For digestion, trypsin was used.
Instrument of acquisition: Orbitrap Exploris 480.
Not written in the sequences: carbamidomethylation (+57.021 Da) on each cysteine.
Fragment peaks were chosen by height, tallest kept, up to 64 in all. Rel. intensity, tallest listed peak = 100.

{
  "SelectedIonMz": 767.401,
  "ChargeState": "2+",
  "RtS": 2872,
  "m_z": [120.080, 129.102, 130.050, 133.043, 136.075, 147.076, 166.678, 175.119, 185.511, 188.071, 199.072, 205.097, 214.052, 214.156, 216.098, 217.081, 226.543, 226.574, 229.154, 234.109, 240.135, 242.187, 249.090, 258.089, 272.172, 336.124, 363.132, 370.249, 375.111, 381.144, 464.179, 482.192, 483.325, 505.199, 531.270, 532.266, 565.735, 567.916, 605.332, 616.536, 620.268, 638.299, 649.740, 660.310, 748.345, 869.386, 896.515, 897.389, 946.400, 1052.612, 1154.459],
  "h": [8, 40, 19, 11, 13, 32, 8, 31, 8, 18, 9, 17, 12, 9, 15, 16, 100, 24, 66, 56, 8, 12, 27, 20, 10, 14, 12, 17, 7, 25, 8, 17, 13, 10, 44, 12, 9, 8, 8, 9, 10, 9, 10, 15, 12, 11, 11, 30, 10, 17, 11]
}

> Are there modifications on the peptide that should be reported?
Yes. Modification entry: oxidation on M12.

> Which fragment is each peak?
147.076: y1; 234.109: y2; 381.144: y3; 482.192: y4; 242.187: b2; 370.249: b3; 483.325: b4; 896.515: b8; 1052.612: b10; 130.050: y1-NH3; 216.098: y2-H2O; 217.081: y2-NH3; 363.132: y3-H2O; 464.179: y4-H2O; 620.268: y6-H2O; 336.124: internal TM[Oxidation]S

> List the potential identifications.
1) LKQIADNLGVTM[Oxidation]SQ (secure)

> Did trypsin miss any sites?
It contains 1, located after K2.

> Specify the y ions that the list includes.
y1, y2, y3 and y4.